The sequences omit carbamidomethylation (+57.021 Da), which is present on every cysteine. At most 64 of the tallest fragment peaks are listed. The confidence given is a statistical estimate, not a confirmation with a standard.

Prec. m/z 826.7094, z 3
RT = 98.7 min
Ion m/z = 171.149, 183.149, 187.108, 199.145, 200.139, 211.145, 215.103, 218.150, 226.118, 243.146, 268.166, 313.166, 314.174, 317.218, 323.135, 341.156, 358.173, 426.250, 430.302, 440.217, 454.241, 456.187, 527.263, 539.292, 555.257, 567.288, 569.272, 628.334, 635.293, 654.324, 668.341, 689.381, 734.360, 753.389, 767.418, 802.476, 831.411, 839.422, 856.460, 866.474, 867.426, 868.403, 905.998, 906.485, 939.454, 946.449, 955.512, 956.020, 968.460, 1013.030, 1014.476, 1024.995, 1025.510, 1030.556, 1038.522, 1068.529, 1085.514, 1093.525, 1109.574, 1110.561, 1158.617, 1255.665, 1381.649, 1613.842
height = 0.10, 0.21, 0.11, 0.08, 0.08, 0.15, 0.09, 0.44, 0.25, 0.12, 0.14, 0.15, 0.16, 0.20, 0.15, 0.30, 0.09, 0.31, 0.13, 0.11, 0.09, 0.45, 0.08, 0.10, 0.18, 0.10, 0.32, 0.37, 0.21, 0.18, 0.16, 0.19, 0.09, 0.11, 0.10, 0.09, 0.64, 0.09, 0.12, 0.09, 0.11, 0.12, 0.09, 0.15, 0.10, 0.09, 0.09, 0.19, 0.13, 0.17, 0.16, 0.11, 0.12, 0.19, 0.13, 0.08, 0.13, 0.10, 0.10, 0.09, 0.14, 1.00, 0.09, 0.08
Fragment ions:
m/z 635.293: y6
m/z 734.360: y7
m/z 831.411: y8
m/z 946.449: y9
m/z 1014.476: b9
m/z 1085.514: b10
m/z 1093.525: y10
Best candidate: VAEHPADFFAGQDFDPVGACATR (90%)
Modified residues: only the fixed ones
Taxon: Cupriavidus metallidurans
Residues whose order the peaks leave open: V1-F9, G11-D13, G18-R23

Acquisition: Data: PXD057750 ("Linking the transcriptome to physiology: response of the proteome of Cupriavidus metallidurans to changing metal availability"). Sampled organism(s): Cupriavidus metallidurans CH34. Conditions of this sample: medium: Tris-buffered mineral salt medium with sodium gluconate. Peptides were produced with trypsin as the protease. Instrument: Orbitrap Exploris 480 (fragmentation by HCD).